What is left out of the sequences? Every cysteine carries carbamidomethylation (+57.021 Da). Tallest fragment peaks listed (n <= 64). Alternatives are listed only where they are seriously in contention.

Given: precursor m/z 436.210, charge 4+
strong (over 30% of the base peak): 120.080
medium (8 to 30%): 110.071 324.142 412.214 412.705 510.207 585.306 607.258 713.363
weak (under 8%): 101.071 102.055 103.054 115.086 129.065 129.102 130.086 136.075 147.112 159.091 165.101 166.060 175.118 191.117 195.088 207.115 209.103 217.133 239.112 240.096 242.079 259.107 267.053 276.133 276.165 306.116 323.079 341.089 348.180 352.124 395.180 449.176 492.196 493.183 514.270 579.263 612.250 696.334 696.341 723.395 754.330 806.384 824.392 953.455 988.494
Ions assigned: [(175.118, "y1"), (276.165, "y2"), (207.115, "y3^2"), (514.270, "y4"), (585.306, "y5"), (713.363, "y6"), (988.494, "y8"), (324.142, "b2"), (395.180, "b3"), (510.207, "b4"), (607.258, "b5"), (754.330, "b6"), (579.263, "b9^2"), (696.341, "y6-NH3"), (348.180, "y6-H2O^2"), (824.392, "y7-NH3"), (412.214, "y7-H2O^2"), (412.705, "y7-NH3^2"), (492.196, "b4-H2O"), (209.103, "HA internal"), (239.112, "TH internal"), (276.133, "FQ internal"), (101.071, "imm Q"), (110.071, "imm H"), (120.080, "imm F"), (159.091, "imm W")]
Interpretation: WHADPFFQQATHTR, firm, 99%
Matched intensity: 78%
Bonds covered: 11 of 13
Neutral mass: 1740.811 Da

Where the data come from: Digestion was done with trypsin. The data come from Q Exactive. Multiply charged fragments may be listed at their singly charged m/z, since the data were charge-deconvoluted.